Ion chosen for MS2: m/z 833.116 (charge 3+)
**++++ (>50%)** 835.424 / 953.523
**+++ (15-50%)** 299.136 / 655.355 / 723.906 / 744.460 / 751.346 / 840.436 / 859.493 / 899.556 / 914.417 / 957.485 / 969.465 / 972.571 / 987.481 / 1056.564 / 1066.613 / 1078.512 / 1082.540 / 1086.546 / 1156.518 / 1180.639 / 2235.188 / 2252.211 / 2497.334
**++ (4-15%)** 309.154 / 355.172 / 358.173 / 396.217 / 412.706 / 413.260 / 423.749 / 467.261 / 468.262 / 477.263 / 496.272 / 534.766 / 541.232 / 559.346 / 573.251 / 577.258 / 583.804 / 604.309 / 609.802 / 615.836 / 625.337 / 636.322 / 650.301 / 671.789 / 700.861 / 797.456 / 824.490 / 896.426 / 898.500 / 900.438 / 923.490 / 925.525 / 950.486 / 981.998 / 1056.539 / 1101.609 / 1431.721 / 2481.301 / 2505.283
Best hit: FVASHIANILNSEELDIQDLKK, probability 0.90
Modified residues: none
Formula: C111H181N29O36
Explained intensity: 32%
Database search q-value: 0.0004
Source protein: Apolipoprotein B-100 (APOB, P04114)
Location: 592-613
Species: Homo sapiens
Cleavage: one end was not made by the enzyme
Order not shown by the fragments: F1-I6, A7-N8, I17-K22
Assigned peaks: b9 (953.523), y8 (972.571), b8 (840.436), y6 (744.460), parent (2497.334), y7 (859.493), b6 (655.355), b10 (1066.613), b11 (1180.639), y12 (1431.721), b9-H2O++ (468.262), b12-H2O++ (625.337), y9 (1101.609), a9 (925.525), b9++ (477.263), y10++ (615.836)

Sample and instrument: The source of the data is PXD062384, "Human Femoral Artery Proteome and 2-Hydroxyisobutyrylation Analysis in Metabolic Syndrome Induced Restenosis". Organism: Homo sapiens. Protein digestion was performed with trypsin. MS/MS acquired on timsTOF Pro. The peak lists were processed by MaxQuant, which moves fragments of known charge to their 1+ m/z.